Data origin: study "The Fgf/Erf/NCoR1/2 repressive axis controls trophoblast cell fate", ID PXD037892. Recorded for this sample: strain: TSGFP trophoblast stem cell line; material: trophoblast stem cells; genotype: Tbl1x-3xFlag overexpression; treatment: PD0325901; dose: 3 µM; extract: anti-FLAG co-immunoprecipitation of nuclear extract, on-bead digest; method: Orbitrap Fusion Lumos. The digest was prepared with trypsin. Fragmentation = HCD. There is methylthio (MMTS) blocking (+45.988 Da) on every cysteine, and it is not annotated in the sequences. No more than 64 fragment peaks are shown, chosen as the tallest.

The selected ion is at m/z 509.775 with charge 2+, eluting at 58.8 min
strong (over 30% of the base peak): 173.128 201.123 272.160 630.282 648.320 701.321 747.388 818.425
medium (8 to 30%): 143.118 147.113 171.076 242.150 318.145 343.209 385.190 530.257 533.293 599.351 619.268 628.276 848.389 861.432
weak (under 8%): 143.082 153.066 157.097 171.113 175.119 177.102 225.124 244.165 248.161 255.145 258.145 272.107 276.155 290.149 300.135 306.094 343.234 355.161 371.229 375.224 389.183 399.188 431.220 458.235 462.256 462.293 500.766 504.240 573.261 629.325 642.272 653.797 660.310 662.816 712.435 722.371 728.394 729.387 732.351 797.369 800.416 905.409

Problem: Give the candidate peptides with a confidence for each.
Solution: SLAVN[Deamidated]ASVEK
Probability correct: 0.99

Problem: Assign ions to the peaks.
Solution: a2 at 173.128 | y8 at 818.425 | y6 at 648.320 | b2 at 201.123 | y7 at 747.388 | b3 at 272.160 | y5 at 533.293 | y1 at 147.113 | int(AV-CO) at 143.118 | y4 at 462.256 | y2 at 276.155 | y2-H2O at 258.145 | int(AV) at 171.113 | p-H2O^2 at 500.766 | y3 at 375.224 | a4 at 343.234 | a3 at 244.165 | b4 at 371.229 | y8-H2O at 800.416

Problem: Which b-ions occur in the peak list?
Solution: b2, b3 and b4.

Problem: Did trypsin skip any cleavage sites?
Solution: Missed sites: 0.

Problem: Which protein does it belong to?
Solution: Probable helicase senataxin (Setx, A2AKX3), residues 1038 to 1047.

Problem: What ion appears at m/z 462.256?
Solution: It is y4 at m/z 462.256: the last 4 residues (SVEK), charge 1+.